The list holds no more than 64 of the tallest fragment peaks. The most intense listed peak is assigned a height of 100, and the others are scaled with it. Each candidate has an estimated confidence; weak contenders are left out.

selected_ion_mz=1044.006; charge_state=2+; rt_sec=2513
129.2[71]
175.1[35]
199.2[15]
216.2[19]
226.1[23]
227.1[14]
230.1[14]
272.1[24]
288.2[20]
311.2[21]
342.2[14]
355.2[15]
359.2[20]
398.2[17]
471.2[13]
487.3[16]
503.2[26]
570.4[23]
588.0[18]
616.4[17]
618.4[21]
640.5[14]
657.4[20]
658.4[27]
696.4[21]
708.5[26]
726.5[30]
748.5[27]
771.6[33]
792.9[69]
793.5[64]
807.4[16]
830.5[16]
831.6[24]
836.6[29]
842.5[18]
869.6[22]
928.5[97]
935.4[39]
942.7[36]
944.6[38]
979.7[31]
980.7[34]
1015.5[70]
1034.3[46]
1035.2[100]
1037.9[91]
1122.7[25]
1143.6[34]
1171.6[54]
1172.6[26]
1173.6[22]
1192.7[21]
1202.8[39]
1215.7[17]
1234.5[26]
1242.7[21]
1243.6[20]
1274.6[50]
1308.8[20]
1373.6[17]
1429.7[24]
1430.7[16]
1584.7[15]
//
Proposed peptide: SVTQSPGGVMQSPGGVMQSPR
Match confidence: near certain, 99%
Competing matches: nothing close
Modified residues: none | Elemental formula: C85H143N27O30S2 | Calculated mass: 2085.9936 Da | Intensity explained: 41% | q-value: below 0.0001 | Precursor neutral mass: 2085.997 Da | Order not fixed by the main ion series: S1-T3, P6-G7, G14-V16
Peaks accounted for:
y1: 175.1
y2: 272.1
b3: 288.2
y3-NH3: 342.2
y3: 359.2
b4-H2O: 398.2
y4: 487.3
b5: 503.2
y5: 618.4
b7: 657.4
b8-H2O: 696.4
y16^2: 792.9
y8: 831.6
y17^2: 836.6
y9: 928.5
b10: 944.6
y10: 1015.5
precursor-H2O^2: 1035.2
y11: 1143.6
y12: 1274.6
y13: 1373.6
y14: 1430.7
y16: 1584.7

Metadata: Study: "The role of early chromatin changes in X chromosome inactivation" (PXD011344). Material from Mus musculus was analysed. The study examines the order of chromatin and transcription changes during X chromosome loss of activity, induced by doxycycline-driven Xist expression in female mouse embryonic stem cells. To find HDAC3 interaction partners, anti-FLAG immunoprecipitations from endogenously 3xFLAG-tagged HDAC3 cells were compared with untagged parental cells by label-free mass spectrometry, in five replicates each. Conditions of this sample: strain: TX1072 female embryonic stem cell line or derived clone; material: embryonic stem cell nuclear extract; extract: anti-FLAG immunoprecipitation, on-bead digest. The proteins had been digested by trypsin. The spectra come from Orbitrap Fusion, and fragmentation was by HCD. Fragments were measured at unit resolution, so match them within 0.5 m/z.